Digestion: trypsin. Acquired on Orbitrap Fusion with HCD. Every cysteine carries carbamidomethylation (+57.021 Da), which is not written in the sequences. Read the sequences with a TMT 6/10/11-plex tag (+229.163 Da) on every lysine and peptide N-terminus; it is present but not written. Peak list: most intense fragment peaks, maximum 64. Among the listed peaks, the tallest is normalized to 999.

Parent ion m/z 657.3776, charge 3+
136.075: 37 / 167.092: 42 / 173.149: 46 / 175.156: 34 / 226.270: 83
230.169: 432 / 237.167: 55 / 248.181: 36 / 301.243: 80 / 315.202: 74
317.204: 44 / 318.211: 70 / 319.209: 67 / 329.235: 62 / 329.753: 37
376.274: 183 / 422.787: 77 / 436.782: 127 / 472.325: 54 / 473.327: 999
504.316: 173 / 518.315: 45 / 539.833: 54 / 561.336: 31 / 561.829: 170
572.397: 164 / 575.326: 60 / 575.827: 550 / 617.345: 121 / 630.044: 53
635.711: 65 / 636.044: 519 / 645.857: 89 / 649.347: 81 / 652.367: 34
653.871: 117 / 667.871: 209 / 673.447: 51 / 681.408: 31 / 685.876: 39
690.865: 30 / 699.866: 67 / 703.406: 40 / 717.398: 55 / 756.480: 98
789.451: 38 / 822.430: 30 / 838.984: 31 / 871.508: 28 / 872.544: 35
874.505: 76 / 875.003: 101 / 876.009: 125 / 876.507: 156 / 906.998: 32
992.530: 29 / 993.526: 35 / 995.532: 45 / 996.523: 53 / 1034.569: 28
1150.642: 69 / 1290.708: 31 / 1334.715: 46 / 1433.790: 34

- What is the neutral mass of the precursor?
  1969.111 Da, which is the difference m/z − 1.00728 multiplied by 3.

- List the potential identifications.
  VKGEYDM[Oxidation]TVPK (0.99)

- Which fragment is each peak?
  imm. Y: 136.075
tag ion: 230.169
y2++: 237.167
a1+: 301.243
b1+: 329.235
y1+: 376.274
b4++: 436.782
y2+: 473.327
b5++: 518.315
y3+: 572.397
b6++: 575.827
parent-CH4SO+++: 636.044
b7++: 649.347
y4+: 673.447
b8-H2O++: 690.865
b8++: 699.866
y5-CH4SO+: 756.480
y6-CH4SO+: 871.508
b4+: 872.544
y7-CH4SO+: 1034.569
b6+: 1150.642
b9-CH4SO+: 1433.790